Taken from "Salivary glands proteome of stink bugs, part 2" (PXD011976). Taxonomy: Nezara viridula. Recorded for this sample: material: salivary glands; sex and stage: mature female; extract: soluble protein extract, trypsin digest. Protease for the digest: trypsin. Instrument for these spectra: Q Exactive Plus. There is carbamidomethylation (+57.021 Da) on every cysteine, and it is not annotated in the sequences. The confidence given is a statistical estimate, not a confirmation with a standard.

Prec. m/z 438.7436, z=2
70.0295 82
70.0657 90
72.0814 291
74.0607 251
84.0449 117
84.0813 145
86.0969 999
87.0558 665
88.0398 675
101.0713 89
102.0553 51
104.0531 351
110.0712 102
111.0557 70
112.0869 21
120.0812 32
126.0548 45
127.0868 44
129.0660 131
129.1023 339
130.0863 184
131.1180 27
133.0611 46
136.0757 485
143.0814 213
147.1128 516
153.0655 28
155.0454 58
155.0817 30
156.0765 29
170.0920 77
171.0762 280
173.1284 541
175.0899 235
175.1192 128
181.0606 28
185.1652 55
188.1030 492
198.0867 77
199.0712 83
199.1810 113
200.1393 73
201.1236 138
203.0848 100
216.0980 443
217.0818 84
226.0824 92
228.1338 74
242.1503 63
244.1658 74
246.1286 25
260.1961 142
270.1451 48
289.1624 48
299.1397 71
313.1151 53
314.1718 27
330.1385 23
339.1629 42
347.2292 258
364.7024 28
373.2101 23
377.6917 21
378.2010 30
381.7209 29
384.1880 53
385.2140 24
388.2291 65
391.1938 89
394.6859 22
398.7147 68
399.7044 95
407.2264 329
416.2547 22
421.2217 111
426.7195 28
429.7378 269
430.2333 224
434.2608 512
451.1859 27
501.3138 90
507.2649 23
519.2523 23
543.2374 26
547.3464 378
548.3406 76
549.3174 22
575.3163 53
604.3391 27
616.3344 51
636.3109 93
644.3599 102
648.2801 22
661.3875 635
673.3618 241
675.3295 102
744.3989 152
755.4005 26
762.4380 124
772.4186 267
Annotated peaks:
imm(T) 74.0607
imm(K-NH3) 84.0813
imm(L/I) 86.0969
a1 87.0558
y1-H2O 129.1023
y1-NH3 130.0863
y1 147.1128
internal LS-CO 173.1284
a2 188.1030
b2-H2O 198.0867
b2-NH3 199.0712
internal NL-CO 200.1393
internal LS 201.1236
b2 216.0980
internal NL 228.1338
y2 260.1961
b3-NH3 313.1151
b3 330.1385
y3 347.2292
y7-NH3^2 373.2101
y7^2 381.7209
y4-H2O 416.2547
parent-H2O^2 429.7378
parent-NH3^2 430.2333
y4 434.2608
y5 547.3464
y6-NH3 644.3599
y6 661.3875
y7 762.4380
Candidate: NTNLSSLK
Assignment confidence: confident, 99%
PTMs: none | Chemical formula: C36H65N11O14 | Precursor error: +1.6 ppm | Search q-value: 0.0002 | Source protein: NADH dehydrogenase [ubiquinone] 1 alpha subcomplex subunit 9, mitochondrial (NEZAVI_LOCUS4084, A0A9P0H4D5) | Order not fixed by the main ion series: none
Probably mixed in: MAGDIVNR/2 at m/z 438.22, with y1 175.1192, b2 203.0848, y2 289.1624, y3 388.2291, y4 501.3138, y6 673.3618, y7 744.3989